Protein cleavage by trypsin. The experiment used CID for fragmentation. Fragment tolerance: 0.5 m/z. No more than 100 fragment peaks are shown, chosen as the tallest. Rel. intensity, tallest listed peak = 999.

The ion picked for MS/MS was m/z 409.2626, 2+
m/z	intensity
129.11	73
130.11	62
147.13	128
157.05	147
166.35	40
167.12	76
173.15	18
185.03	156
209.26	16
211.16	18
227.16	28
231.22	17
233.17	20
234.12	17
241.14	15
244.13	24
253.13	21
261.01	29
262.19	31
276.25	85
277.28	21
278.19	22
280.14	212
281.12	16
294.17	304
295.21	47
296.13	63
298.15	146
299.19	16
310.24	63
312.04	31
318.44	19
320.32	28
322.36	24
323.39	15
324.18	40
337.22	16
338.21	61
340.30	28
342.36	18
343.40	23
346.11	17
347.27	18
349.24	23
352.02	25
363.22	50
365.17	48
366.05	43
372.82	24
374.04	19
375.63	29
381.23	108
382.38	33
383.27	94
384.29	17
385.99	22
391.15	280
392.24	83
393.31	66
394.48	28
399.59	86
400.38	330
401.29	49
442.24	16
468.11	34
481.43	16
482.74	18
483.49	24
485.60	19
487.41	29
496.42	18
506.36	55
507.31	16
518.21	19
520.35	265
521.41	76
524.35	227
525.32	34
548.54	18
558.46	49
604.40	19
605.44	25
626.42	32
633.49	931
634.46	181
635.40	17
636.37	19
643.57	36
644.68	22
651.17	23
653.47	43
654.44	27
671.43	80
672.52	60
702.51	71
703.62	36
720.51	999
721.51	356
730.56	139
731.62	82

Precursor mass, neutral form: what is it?
By the relation M = (m/z − 1.00728) × 2, M is 816.511 Da.

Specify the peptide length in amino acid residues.
7 residues long.

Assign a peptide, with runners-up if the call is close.
- PSLLIFK (98%)

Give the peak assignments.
{"129.11": "y1-H2O", "147.13": "y1", "157.05": "a2", "167.12": "b2-H2O", "185.03": "b2", "276.25": "y2-H2O", "280.14": "b3-H2O", "294.17": "y2", "298.15": "b3", "383.27": "a4", "400.38": "precursor-H2O²⁺", "506.36": "b5-H2O", "507.31": "b5-H2O M+1", "520.35": "y4", "521.41": "y4 M+1", "524.35": "b5", "525.32": "b5 M+1", "633.49": "y5", "634.46": "y5 M+1", "653.47": "b6-H2O", "671.43": "b6", "702.51": "y6-H2O", "703.62": "y6-H2O M+1", "720.51": "y6", "721.51": "y6 M+1"}

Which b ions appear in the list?
b2, b3, b5 and b6.

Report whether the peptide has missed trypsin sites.
Count: 0.